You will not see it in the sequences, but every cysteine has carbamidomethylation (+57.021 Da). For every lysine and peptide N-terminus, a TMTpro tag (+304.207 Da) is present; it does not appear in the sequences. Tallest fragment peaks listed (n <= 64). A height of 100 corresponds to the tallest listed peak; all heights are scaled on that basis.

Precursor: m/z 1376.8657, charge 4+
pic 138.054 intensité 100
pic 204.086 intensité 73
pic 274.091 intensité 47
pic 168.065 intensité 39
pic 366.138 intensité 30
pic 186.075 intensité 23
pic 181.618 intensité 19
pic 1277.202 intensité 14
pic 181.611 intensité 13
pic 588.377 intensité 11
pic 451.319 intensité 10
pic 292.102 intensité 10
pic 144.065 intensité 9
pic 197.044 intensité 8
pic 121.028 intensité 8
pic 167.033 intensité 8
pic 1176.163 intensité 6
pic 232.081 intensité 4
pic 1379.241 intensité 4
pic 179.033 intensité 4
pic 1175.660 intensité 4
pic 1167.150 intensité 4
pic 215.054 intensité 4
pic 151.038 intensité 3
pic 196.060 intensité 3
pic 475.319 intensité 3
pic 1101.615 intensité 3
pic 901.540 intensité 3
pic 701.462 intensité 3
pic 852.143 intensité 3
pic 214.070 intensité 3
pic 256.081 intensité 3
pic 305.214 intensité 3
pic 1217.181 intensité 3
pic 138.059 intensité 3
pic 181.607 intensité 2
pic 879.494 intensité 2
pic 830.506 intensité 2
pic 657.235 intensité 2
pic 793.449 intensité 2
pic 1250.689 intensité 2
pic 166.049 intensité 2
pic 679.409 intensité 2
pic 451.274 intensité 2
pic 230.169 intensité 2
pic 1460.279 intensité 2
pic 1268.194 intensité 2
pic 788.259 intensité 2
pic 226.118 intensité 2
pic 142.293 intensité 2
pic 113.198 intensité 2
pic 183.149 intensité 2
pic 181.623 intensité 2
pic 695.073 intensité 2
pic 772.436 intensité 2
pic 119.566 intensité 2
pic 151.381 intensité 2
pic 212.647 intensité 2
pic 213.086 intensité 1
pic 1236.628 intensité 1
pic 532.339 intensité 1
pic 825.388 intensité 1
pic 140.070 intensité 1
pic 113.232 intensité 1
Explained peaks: 138.054 is HexNAc fragment oxonium, 144.065 is HexNAc fragment oxonium, 168.065 is HexNAc-2H2O oxonium, 186.075 is HexNAc-H2O oxonium, 204.086 is HexNAc oxonium, 274.091 is NeuAc-H2O oxonium, 292.102 is NeuAc oxonium, 305.214 is tag ion, 366.138 is HexHexNAc oxonium, 451.274 is y(5) 2+, 451.319 is y(1), 475.319 is b(2), 532.339 is b(3), 588.377 is y(2), 657.235 is HexHexNAcNeuAc oxonium, 679.409 is b(4), 701.462 is y(3), 793.449 is b(5), 830.506 is y(4), 901.540 is y(5), 1101.615 is y(7), 1175.660 is Y0 2+, 1176.163 is Y0 2+ isotope, 1277.202 is Y1 2+
Likeliest peptide: GLGFN[+3152.0955]LTELAEAEIHK as its M+2 isotope - 0.90
Modified residues: an N-glycan of composition HexNAc5Hex6NeuAc4 on N5 | Formula: C214[13C]14H367N31[15N]4O118 | Monoisotopic mass: 5501.4144 Da | Bonds covered: 10 of 15 | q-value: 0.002 | Protein match: Alpha-1-antiproteinase (SERPINA1, P34955) | Position in protein: 101-116 | Observed mass: 5503.434 Da (M+2 peak)

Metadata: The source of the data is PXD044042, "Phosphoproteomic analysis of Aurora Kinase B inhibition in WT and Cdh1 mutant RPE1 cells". Sample from Homo sapiens. Sample details: strain: RPE1; material: cells; tmt mix: wild type and Cdh1 mutant, barasertib and untreated. Enzyme used for proteolysis: trypsin. Spectra were acquired by HCD fragmentation; the instrument was Orbitrap Eclipse.